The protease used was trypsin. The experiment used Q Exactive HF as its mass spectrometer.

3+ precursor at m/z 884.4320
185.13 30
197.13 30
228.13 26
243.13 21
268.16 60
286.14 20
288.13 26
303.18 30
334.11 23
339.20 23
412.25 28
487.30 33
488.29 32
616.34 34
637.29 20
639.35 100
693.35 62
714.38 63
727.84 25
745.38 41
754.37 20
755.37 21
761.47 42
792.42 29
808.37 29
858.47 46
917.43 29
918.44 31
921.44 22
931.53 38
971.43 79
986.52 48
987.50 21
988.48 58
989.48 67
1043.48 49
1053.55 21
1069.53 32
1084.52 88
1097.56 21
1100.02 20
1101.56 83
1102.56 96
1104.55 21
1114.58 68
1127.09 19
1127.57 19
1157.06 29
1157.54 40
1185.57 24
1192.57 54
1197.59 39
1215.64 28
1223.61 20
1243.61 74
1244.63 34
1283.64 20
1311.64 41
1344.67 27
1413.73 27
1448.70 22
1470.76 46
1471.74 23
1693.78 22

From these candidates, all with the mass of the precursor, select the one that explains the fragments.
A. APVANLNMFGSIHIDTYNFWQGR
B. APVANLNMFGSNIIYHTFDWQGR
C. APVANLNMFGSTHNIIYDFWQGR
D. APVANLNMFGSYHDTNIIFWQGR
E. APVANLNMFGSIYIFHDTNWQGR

Choice C (APVANLNMFGSTHNIIYDFWQGR). Looking at matched b and y ions, we get 9 for A, 8 for B, 15 for C, 8 for D and 8 for E.

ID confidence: confident
Fragment matches: {"268.16": "b3", "339.20": "b4", "693.35": "y5", "727.84": "b14^2", "808.37": "y6", "971.43": "y7", "1043.48": "y17^2", "1084.52": "y8", "1100.02": "y18^2", "1157.06": "y19^2", "1185.57": "b12-18", "1192.57": "y20^2", "1197.59": "y9", "1311.64": "y10", "1448.70": "y11", "1693.78": "y14"}